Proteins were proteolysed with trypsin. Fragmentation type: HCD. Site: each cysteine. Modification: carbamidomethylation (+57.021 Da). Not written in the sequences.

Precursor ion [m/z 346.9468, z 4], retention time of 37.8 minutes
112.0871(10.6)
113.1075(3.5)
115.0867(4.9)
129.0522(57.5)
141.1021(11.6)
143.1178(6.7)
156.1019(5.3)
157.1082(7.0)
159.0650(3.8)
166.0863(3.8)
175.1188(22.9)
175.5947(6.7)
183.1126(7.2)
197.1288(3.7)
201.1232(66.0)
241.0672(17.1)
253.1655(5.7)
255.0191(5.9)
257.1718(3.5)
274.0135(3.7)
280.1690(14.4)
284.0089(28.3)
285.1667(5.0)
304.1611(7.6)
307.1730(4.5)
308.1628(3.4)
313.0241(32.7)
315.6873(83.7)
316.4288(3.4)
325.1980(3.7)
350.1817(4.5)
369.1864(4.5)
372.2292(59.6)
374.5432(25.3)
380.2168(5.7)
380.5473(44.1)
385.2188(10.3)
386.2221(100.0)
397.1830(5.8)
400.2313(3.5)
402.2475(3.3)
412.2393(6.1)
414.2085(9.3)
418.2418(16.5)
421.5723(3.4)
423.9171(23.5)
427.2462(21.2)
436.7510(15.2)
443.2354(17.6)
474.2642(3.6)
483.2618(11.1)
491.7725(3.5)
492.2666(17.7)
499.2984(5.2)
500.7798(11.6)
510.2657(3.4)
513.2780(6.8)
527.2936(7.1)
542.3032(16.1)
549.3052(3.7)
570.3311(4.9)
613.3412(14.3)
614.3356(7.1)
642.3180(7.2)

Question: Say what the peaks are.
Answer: y1 +R at 175.1188 | y2 +E at 304.1611 | y4^2 +VR at 280.1690 | y5^2 +A at 315.6873 | y6^2 +L at 372.2292 | y7^2 +E at 436.7510 | y8^2 +Q at 500.7798 | y9^3 +R at 386.2221 | y10^3 +L at 423.9171 | b3 +DLR at 385.2188 | b4 +Q at 513.2780 | b5 +E at 642.3180 | y1-H2O at 157.1082 | y3-NH3 at 443.2354 | y4-NH3 at 542.3032 | y5-NH3 at 613.3412 | y5-NH3^2 at 307.1730 | y8-H2O^2 at 491.7725 | y8-NH3^2 at 492.2666 | a2 at 201.1232 | internal RQ-CO at 257.1718 | internal RQ at 285.1667 | internal RQE at 414.2085 | internal LRQE at 527.2936 | imm. R-NH3 at 112.0871

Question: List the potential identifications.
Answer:
1) DLRQELAVRER (prob. 99%)